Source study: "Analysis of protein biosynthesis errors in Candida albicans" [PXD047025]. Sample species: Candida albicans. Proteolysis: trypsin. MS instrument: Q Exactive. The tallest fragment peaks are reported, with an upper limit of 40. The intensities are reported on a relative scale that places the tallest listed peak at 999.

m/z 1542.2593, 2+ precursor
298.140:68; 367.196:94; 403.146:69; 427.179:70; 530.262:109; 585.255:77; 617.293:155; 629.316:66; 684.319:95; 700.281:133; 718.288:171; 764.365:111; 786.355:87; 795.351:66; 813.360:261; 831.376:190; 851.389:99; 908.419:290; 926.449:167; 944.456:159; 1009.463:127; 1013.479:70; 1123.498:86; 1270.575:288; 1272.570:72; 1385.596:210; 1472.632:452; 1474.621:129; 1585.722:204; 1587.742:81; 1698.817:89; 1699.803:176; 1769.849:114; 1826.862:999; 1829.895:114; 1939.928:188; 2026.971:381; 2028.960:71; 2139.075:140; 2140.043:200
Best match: ESVESADLILSIGALLSDFNTGSFSYGYK, 99%
Modified residues: none
Calculated mass: 3082.5023 Da
Precursor error: +0.6 ppm
Protein: Pyruvate decarboxylase (PDC11, P83779)
Taxon: Candida albicans
Ions assigned:
298.140:68 "b3-18"; 367.196:94 "y3"; 403.146:69 "internal ESAD"; 427.179:70 "b4-18"; 530.262:109 "y4"; 585.255:77 "b6-18"; 617.293:155 "y5"; 629.316:66 "unassigned"; 684.319:95 "unassigned"; 700.281:133 "b7-18"; 718.288:171 "b7"; 764.365:111 "y6"; 786.355:87 "unassigned"; 795.351:66 "unassigned"; 813.360:261 "b8-18"; 831.376:190 "b8"; 851.389:99 "y7"; 908.419:290 "y8"; 926.449:167 "b9-18"; 944.456:159 "b9"; 1009.463:127 "y9"; 1013.479:70 "unassigned"; 1123.498:86 "y10"; 1270.575:288 "y11"; 1272.570:72 "unassigned"; 1385.596:210 "y12"; 1472.632:452 "y13"; 1474.621:129 "unassigned"; 1585.722:204 "y14"; 1587.742:81 "unassigned"; 1698.817:89 "y15"; 1699.803:176 "unassigned"; 1769.849:114 "y16"; 1826.862:999 "y17"; 1829.895:114 "unassigned"; 1939.928:188 "y18"; 2026.971:381 "y19"; 2028.960:71 "unassigned"; 2139.075:140 "unassigned"; 2140.043:200 "y20"